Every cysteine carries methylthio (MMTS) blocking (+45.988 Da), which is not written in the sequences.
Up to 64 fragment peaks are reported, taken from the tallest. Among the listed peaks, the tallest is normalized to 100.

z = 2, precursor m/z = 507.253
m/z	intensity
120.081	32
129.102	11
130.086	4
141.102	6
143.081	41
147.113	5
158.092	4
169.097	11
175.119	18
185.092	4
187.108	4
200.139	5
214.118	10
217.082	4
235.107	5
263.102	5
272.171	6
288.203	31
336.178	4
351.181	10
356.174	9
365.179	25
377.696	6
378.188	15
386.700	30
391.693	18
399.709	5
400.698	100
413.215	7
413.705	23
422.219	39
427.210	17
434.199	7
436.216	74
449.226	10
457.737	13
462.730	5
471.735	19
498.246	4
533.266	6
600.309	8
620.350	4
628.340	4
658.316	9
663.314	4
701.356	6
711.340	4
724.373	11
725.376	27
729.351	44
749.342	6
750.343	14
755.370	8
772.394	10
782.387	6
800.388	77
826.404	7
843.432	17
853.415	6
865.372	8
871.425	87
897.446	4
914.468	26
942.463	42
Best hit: AAAAAAAEPDR (0.99)
Chemical formula: C41H68N14O16; Monoisotopic mass: 1012.4938 Da; Matched intensity: 56%; Cleavages seen: 6 of 10; Protein: Uncharacterized protein (AXG93_2912s1460, A0A176WIY5); Protein positions: 92-102; Organism: Marchantia polymorpha; Neutral mass: 1012.491 Da; Order not fixed by the main ion series: A6-D10
Annotated peaks:
- b2, 143.081
- y1-NH3, 158.092
- y1, 175.119
- b3, 214.118
- y7-H2O++, 356.174
- y7++, 365.179
- y8-H2O++, 391.693
- y8++, 400.698
- y9-H2O++, 427.210
- y9++, 436.216
- y10-H2O++, 462.730
- y10++, 471.735
- p-H2O++, 498.246
- y6, 658.316
- y7-H2O, 711.340
- y7, 729.351
- y8, 800.388
- y9-H2O, 853.415
- y9, 871.425
- y10, 942.463

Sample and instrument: Taxonomy: Marchantia polymorpha. Cleavage enzyme: trypsin. Instrument = Orbitrap Exploris 480; fragmentation = HCD.